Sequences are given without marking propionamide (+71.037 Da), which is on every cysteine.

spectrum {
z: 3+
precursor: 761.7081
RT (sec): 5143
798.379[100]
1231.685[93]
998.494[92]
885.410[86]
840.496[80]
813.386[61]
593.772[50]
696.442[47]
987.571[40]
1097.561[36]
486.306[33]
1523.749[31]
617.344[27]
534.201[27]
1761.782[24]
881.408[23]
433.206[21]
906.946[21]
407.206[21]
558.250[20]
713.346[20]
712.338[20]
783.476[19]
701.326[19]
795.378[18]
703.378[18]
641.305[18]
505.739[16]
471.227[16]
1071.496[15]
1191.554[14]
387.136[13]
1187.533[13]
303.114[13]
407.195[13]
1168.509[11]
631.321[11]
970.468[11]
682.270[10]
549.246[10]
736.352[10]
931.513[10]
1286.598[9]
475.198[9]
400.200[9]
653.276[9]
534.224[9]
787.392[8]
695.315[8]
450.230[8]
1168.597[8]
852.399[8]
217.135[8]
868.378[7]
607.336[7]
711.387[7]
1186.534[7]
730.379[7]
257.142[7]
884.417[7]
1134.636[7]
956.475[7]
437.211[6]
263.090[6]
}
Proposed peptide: NPQGPFATCQAVLSPSEYFR
Confidence: fairly confident
PTMs: only the fixed ones | Calculated monoisotopic mass: 2282.0790 Da | Precursor error: +10.3 ppm | Share of listed intensity explained: 34% | Bonds covered: 9 of 19 | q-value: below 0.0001 | Observed mass: 2282.102 Da
Peak assignments: 701.326 = y5+; 798.379 = y6+ +P; 885.410 = y7+ +S; 998.494 = y8+ +L; 1097.561 = y9+ +V; 1168.597 = y10+ +A; 641.305 = b6+; 712.338 = b7+ +A; 813.386 = b8+ +T; 1186.534 = b11+ +CQA; 868.378 = y7-NH3+; 695.315 = b7-NH3+; 795.378 = b8-H2O+; 475.198 = int(ATCQ)

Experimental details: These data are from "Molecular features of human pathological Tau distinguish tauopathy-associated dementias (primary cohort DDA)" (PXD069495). The sample was sourced from Homo sapiens. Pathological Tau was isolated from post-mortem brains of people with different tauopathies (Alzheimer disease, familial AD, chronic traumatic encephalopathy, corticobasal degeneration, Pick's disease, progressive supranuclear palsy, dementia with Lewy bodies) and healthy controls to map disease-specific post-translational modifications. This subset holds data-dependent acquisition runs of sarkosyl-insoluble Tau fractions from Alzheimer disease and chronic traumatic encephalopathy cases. Recorded for this sample: material: cerebral cortex; clinical group: Alzheimer disease; extract: sarkosyl-insoluble fraction. Proteins were proteolysed with trypsin. For these measurements the instrument was timsTOF Pro.